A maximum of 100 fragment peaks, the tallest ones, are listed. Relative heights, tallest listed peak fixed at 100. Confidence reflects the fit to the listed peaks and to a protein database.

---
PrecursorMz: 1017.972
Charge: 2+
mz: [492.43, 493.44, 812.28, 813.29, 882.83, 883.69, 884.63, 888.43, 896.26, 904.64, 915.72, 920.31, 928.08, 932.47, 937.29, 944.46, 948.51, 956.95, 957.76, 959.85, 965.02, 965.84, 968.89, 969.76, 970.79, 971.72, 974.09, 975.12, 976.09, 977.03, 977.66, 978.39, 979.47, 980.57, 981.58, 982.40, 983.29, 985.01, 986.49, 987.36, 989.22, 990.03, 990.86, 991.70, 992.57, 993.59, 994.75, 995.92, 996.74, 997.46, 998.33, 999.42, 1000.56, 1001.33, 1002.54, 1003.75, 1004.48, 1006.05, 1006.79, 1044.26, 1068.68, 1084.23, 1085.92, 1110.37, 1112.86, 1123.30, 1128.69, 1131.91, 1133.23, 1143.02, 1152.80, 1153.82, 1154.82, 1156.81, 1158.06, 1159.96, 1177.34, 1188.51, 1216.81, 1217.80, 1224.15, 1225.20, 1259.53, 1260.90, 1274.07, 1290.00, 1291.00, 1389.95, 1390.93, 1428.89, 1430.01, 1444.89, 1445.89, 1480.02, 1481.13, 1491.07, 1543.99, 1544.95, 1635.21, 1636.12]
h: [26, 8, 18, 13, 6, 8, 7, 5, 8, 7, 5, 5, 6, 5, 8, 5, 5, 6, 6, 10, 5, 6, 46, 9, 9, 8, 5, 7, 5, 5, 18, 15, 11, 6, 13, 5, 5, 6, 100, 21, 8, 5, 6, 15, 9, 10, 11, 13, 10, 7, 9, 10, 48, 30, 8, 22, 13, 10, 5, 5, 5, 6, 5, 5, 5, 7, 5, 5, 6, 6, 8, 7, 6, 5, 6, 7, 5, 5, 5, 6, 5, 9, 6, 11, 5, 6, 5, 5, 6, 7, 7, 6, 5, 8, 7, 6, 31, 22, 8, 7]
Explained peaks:
y4	492.43
y4 13C	493.44
y7	883.69
y17-H2O^2	959.85
y17^2	968.89
y8-H2O	994.75
b11	1152.80
b11 13C	1153.82
y10	1260.90
y11	1389.95
b13	1428.89
b13 13C	1430.01
b14	1543.99
b14 13C	1544.95
Hits:
* VPGFGSTETM(+15.99)EYLDPTFK (99%)
Modifications: oxidation on M10; Formula: C92H135N19O31S; Share of listed intensity explained: 20%; Backbone bonds with an ion: 6 of 17; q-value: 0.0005; Observed mass: 2033.929 Da; Residues the ladder does not order: P2-T7, T9-E11, Y12-L13, P15-K18

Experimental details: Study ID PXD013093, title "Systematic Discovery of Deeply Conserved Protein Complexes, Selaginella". This sample is of Selaginella moellendorffii origin. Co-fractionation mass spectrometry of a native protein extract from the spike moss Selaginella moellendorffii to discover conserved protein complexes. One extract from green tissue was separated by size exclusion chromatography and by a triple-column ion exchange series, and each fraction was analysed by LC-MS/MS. Enzyme: trypsin. Acquired on Orbitrap Fusion Lumos. Expect fragment mass errors of up to 0.5 m/z.